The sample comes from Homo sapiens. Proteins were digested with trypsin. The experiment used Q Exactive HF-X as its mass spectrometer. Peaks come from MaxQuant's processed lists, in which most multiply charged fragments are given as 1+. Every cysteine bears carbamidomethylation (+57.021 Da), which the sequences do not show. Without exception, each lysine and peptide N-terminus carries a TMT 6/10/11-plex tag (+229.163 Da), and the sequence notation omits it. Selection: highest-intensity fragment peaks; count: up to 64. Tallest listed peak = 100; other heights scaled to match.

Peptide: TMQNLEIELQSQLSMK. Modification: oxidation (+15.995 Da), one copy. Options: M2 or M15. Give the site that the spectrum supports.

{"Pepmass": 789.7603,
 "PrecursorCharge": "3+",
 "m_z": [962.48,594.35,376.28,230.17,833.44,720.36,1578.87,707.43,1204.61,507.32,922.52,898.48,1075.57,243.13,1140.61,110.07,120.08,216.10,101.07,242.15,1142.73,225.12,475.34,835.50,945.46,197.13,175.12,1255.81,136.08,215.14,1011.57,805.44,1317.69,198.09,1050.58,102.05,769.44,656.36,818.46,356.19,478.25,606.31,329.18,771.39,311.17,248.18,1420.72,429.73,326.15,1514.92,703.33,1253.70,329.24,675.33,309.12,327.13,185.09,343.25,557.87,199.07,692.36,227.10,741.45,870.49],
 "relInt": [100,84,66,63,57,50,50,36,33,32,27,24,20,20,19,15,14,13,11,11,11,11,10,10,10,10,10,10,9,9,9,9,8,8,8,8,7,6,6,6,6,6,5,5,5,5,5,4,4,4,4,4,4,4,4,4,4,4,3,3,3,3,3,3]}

The site of modification is M2; the peptide is TM(ox)QNLEIELQSQLSMK. The modification must be on M2, not on M15, to fit y3 at 594.35, b5 at 833.44 and b6 at 962.48.

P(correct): 99%
Assigned peaks: {"imm(Q)": 101.07, "imm(E)": 102.05, "internal QS-H2O": 198.09, "internal LE-CO": 215.14, "internal QS": 216.10, "internal LE-H2O": 225.12, "cleaved tag": 230.17, "internal LQ": 242.15, "internal LE": 243.13, "internal LQS-H2O": 311.17, "internal LQS": 329.18, "internal QNL": 356.19, "y1": 376.28, "b2": 478.25, "y2": 507.32, "y3": 594.35, "b3": 606.31, "b4-CH4SO": 656.36, "a4": 692.36, "b4-NH3": 703.33, "y4": 707.43, "b4": 720.36, "b5-CH4SO": 769.44, "a5": 805.44, "y5-NH3": 818.46, "b5": 833.44, "y5": 835.50, "b6-CH4SO": 898.48, "y6": 922.52, "b6-NH3": 945.46, "b6": 962.48, "b7-CH4SO": 1011.57, "y7": 1050.58, "b7": 1075.57, "b8-CH4SO": 1140.61, "b8": 1204.61, "b9-CH4SO": 1253.70, "b9": 1317.69}